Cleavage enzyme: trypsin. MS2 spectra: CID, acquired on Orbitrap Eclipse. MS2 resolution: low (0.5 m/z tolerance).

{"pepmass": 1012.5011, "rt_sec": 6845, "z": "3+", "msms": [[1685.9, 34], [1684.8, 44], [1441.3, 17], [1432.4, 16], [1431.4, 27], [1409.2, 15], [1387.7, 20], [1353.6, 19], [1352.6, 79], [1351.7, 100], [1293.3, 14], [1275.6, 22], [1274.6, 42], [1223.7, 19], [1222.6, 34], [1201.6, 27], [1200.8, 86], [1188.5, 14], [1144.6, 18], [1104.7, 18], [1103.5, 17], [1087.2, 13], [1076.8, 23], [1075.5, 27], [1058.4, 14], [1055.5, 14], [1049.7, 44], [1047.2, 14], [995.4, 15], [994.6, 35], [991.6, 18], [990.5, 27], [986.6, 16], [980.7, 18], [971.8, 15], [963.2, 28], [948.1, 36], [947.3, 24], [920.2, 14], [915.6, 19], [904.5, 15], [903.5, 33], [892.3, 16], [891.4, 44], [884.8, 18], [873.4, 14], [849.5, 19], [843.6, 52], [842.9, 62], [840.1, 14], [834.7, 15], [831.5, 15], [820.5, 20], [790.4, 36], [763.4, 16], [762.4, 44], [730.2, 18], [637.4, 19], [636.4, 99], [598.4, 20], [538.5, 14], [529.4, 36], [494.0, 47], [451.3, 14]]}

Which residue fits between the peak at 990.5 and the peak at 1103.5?
The gap amounts to 113.0; the matching residue is leucine or isoleucine (L/I) at residue mass 113.1.

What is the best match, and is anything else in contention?
* (tmtpro)-ICDPGLTAFEPEALGNLVEGMDFHR [confident]

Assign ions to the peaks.
762.4 -> y6, 891.4 -> y7, 990.5 -> y8, 1103.5 -> y9, 1274.6 -> y11, 1387.7 -> y12, 730.2 -> y13 2+, 1684.8 -> y15, 842.9 -> y15 2+, 1200.8 -> y22 2+, 636.4 -> b3, 790.4 -> b5, 903.5 -> b6, 1075.5 -> b8, 1351.7 -> b10, 1431.4 -> b24 2+, 986.6 -> b7-H2O, 873.4 -> y24 3+ or y7-H2O, 1222.6 -> b9 or b21-H2O 2+, 637.4 -> b3 isotope, 763.4 -> y6 isotope, 892.3 -> y7 isotope, 904.5 -> b6 isotope, 991.6 -> y8 isotope, 1275.6 -> y11 isotope, 1352.6 -> b10 isotope, 1685.9 -> y15 isotope